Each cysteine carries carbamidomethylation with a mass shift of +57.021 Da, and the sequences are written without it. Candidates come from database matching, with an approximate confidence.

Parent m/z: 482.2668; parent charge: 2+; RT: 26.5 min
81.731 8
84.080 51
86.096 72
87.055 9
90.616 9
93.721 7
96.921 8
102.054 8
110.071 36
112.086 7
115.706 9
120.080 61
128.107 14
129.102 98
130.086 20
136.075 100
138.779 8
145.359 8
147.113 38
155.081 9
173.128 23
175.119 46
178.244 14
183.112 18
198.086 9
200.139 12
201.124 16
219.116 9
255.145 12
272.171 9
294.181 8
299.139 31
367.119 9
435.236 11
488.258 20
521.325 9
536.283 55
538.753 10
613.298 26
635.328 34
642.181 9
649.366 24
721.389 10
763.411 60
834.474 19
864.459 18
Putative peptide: unidentified

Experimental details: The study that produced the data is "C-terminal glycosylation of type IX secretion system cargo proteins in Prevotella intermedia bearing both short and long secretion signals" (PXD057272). The sample derives from Prevotella intermedia ATCC 25611 = DSM 20706. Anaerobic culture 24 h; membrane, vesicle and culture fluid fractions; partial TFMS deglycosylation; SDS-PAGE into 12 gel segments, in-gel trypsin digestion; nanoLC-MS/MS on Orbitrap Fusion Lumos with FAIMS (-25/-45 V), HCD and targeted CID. The sample: strain: ATCC 25611; medium: brain-heart infusion and tryptic soy broth with hemin, vitamin K and cysteine; time: 24 h growth. Digestion was done with trypsin. MS instrument: Orbitrap Fusion Lumos.